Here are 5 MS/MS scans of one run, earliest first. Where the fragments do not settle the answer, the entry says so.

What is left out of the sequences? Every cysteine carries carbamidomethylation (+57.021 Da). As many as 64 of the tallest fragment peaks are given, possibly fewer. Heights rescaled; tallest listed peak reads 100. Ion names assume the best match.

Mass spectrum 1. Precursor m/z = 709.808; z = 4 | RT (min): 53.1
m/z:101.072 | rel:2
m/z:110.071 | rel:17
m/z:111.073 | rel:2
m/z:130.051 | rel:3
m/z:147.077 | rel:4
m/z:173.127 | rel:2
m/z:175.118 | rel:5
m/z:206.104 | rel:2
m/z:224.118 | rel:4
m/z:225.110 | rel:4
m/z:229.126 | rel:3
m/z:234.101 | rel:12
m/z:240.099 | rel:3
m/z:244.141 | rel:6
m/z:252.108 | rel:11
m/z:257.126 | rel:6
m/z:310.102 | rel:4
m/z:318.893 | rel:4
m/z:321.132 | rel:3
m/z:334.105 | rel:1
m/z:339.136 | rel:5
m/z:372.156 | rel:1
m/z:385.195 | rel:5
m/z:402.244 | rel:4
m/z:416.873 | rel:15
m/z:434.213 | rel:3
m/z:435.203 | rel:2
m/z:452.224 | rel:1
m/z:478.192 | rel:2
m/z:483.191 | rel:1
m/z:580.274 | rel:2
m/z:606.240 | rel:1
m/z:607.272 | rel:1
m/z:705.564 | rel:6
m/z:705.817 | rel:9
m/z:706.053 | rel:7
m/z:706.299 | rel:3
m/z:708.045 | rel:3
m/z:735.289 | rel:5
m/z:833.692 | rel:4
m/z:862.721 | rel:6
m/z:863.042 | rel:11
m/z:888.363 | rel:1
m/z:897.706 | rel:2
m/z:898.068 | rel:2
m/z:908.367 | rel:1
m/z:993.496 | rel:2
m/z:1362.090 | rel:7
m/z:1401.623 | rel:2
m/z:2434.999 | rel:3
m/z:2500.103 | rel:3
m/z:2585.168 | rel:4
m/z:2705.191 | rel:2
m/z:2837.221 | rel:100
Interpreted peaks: no ion series assigned
Hits: unidentified

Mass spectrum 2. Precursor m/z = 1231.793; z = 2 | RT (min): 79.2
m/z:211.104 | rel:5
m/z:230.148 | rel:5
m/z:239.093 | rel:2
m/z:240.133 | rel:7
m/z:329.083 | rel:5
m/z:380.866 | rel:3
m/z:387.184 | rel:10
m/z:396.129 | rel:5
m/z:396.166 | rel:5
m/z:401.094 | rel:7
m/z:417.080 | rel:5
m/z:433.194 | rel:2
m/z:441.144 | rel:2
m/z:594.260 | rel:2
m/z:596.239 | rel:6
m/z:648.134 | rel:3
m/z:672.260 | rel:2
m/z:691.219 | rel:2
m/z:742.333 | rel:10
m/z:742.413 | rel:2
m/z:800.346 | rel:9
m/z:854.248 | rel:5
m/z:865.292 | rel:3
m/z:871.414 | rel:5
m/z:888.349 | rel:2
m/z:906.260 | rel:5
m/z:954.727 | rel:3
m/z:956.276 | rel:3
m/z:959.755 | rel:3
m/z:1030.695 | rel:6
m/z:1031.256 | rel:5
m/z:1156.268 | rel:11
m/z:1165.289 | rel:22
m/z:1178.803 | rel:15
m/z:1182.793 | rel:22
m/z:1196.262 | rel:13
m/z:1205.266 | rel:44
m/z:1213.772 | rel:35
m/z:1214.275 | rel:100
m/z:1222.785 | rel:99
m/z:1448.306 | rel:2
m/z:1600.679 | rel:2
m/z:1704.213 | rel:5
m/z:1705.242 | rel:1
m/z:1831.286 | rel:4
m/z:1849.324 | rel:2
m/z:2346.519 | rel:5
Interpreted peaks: no ion series assigned
Hits: no reliable match

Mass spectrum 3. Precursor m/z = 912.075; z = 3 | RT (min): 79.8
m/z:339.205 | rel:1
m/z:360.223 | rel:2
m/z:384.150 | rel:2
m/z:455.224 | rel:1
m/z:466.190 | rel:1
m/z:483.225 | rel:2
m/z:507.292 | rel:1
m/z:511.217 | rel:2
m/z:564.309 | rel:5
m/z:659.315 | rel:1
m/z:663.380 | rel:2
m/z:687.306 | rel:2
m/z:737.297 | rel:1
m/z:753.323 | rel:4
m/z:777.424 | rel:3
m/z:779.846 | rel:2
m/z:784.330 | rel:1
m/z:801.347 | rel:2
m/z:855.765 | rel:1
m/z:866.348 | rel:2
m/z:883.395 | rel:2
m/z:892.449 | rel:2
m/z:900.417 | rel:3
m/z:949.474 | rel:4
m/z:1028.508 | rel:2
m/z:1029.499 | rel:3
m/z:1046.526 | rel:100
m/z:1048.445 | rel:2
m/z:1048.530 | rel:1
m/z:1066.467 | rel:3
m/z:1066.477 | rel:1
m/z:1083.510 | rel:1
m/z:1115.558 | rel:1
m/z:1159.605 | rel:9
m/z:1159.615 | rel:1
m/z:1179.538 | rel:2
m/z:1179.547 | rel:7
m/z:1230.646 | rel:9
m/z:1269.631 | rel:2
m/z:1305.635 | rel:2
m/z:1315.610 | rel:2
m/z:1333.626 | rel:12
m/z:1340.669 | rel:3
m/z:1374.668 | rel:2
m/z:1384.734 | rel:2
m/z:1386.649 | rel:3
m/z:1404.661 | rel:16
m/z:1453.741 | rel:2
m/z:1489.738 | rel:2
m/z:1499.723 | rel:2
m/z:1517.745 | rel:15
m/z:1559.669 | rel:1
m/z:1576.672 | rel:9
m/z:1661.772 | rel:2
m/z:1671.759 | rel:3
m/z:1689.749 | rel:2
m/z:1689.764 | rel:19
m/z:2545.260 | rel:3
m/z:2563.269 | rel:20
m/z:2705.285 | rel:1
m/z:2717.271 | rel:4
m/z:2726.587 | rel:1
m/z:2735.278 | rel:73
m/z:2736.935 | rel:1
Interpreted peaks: no ion series assigned
Hits: no reliable match

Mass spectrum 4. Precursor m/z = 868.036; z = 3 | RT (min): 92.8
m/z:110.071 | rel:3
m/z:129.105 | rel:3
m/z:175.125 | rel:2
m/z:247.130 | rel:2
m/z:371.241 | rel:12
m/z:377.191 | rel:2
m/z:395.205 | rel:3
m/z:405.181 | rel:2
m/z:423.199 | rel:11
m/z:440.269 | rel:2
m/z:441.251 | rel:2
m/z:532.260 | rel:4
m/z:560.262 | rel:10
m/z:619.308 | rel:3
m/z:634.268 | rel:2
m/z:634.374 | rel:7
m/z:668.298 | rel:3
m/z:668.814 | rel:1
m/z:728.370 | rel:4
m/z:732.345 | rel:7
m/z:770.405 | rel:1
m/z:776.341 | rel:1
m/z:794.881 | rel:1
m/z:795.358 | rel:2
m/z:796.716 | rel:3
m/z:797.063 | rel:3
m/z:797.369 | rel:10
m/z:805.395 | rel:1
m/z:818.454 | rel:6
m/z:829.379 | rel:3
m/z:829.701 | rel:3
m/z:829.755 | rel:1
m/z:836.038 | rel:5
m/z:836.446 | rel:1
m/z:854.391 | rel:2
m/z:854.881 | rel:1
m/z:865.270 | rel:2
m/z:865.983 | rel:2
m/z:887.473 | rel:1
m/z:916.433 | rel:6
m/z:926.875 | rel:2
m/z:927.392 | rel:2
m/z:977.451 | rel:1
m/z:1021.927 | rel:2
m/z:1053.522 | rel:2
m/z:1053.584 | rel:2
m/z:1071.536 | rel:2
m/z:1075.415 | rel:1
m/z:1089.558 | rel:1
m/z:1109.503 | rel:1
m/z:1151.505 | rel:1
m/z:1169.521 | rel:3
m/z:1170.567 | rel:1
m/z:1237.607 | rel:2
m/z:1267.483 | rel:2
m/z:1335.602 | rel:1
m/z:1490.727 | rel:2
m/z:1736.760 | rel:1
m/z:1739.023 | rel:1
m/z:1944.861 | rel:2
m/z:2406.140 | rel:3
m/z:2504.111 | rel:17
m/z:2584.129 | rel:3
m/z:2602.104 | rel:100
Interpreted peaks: no ion series assigned
Hits: not identified

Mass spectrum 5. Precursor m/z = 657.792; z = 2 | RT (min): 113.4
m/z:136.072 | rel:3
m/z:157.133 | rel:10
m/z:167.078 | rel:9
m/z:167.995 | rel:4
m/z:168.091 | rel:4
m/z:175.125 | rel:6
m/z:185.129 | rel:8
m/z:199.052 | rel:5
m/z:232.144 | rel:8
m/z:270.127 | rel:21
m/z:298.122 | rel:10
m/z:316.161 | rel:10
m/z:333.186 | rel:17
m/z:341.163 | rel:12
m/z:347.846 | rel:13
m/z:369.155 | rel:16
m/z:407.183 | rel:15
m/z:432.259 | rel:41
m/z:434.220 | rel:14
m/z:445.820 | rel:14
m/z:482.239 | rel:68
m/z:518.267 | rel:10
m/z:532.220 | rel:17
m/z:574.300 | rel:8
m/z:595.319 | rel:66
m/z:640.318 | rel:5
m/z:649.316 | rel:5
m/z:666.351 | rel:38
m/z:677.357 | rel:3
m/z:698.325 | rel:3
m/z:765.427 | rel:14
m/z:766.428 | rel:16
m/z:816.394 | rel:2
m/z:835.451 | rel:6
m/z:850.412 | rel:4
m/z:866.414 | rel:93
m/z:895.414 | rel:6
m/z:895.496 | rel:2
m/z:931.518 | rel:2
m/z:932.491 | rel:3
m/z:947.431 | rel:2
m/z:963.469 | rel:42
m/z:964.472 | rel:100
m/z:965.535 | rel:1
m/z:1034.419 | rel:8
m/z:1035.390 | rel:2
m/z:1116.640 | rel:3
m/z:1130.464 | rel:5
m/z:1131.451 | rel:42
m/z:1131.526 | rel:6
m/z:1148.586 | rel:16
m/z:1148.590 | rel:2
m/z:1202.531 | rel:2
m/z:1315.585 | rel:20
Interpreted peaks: no ion series assigned
Hits: no peptide assigned

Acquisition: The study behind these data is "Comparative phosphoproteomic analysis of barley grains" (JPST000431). The sample: organism: Hordeum vulgare; material: seed embryo; extract: phosphopeptide enrichment (HAMMOC). Enzymatic digestion was performed using trypsin. Instrument used: TripleTOF 5600.